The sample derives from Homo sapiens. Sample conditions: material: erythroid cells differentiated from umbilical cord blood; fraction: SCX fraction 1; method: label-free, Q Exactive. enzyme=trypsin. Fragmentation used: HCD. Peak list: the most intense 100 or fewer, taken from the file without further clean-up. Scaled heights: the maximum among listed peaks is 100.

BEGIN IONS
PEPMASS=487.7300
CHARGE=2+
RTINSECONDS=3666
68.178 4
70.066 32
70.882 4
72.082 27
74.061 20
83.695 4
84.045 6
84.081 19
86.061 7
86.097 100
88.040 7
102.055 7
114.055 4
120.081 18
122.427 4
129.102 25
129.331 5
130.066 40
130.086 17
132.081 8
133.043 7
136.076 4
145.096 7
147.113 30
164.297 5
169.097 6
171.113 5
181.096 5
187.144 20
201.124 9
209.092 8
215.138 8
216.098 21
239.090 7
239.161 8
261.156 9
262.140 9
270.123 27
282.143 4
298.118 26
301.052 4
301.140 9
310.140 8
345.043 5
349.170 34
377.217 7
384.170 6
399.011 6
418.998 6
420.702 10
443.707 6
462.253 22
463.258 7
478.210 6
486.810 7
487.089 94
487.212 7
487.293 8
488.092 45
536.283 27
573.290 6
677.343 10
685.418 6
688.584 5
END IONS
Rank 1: [Gln->pyro-Glu]-QWSQLSDK (0.90)
Modifications: cyclisation to pyroglutamate on the N-terminus | Molecular formula: C43H63N11O15 | Calculated monoisotopic mass: 973.4505 Da | Intensity explained: 37% | Bond coverage: 5 of 7 | Protein: Nucleolar transcription factor 1 (UBTF, P17480) | Location: 233-240 | Organism: Homo sapiens | Precursor neutral mass: 973.445 Da | Residues whose order the peaks leave open: Q1-W2, S3-Q4
Assigned peaks:
- 84.045: a1
- 84.081: K-17 immonium
- 86.097: L/I immonium
- 88.040: D immonium
- 129.102: y1-18
- 130.086: y1-17
- 147.113: y1
- 262.140: y2
- 270.123: a2
- 298.118: b2
- 349.170: y3
- 462.253: y4
- 463.258: y4 M+1
- 573.290: y5-17
- 677.343: y6